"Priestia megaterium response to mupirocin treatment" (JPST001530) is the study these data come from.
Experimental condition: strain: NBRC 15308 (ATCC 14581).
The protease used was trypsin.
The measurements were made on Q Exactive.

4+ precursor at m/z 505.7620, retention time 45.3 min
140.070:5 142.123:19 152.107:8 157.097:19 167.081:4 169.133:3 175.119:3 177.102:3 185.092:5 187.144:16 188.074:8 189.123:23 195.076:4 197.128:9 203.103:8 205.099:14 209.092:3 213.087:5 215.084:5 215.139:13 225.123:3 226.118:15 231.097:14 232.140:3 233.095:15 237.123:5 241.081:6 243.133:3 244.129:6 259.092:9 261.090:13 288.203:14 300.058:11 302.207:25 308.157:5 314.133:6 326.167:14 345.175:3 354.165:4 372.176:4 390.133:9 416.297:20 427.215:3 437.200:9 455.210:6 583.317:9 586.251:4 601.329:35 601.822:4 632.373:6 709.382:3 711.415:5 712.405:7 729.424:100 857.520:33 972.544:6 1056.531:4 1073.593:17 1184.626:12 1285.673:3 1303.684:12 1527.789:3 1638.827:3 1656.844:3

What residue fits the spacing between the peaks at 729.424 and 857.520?
Delta = 128.096; match: lysine (K) (residue mass 128.095).

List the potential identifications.
LTMEELTETDKPSELRK
ID confidence: 99%
Not ruled out: none

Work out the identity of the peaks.
| m/z | ion |
|---|---|
| 729.42 | y6 |
| 857.52 | y7 |
| 416.30 | y3 |
| 157.10 | PS-CO internal |
| 1073.59 | y9 |
| 187.14 | a2 |
| 233.10 | TM internal |
| 205.10 | TM-CO internal |
| 231.10 | TE internal |
| 215.14 | b2 |
| 261.09 | ME internal |
| 1303.68 | y11 |
| 1184.63 | y10-H2O |
| 583.32 | PSELR internal |
| 259.09 | EE internal |
| 390.13 | MEE internal |
| 197.13 | b2-H2O |
| 203.10 | TE-CO internal |
| 712.41 | y6-NH3 |
| 632.37 | y5 |
| 972.54 | y8 |
| 244.13 | DK internal |
| 314.13 | PSE internal |
| 241.08 | EE-H2O internal |
| 213.09 | TE-H2O internal |
| 711.42 | y6-H2O |
| 215.08 | TM-H2O internal |
| 185.09 | PS internal |
| 372.18 | EEL internal |
| 601.82 | y10²⁺ |
| 167.08 | PS-H2O internal |
| 586.25 | b5-H2O |
| 354.17 | EEL-H2O internal |
| 427.22 | PSEL internal |
| 1527.79 | y13-H2O |
| 1656.84 | y14-H2O |
| 1285.67 | y11-H2O |
| 345.18 | TDK internal |
| 225.12 | EL-H2O internal |
| 243.13 | EL internal |